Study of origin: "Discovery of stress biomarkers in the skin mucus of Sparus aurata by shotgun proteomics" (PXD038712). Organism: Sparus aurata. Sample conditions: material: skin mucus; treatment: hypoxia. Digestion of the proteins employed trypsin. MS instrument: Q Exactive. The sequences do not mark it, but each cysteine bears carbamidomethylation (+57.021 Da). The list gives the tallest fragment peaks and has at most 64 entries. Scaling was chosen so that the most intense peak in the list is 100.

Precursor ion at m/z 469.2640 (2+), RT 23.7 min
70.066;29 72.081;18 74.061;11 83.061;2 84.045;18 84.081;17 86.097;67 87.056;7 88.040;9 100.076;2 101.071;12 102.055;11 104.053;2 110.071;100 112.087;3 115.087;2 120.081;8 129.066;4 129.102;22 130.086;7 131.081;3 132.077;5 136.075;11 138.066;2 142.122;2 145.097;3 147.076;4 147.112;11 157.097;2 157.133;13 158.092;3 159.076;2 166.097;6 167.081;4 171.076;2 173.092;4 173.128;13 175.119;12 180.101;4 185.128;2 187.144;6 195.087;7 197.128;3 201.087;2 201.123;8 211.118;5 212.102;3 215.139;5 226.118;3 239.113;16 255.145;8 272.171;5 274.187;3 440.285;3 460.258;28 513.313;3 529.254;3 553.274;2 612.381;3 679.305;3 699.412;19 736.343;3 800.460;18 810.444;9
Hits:
* HTSVQLPR [99%]
Modifications: none | Elemental formula: C40H68N14O12 | Monoisotopic mass: 936.5141 Da | Precursor error: -0.7 ppm | Bonds covered: 7 of 7 | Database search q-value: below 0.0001 | From protein: Polypyrimidine tract-binding protein 1 (PTBP1, A0A671UKX6) | Taxon: Sparus aurata | Neutral mass: 936.513 Da | Stretches of unproven order: none
Labelled peaks: 110.07 immonium H; 86.10 immonium L/I; 70.07 immonium P; 460.26 prec-H2O++; 699.41 y6; 800.46 y7; 72.08 immonium V; 84.05 immonium Q-NH3; 239.11 b2; 101.07 immonium Q; 175.12 y1; 74.06 immonium T; 255.15 y2-NH3; 211.12 a2; 272.17 y2; 612.38 y5; 112.09 immonium R-NH3; 513.31 y4; 158.09 y1-NH3; 553.27 b5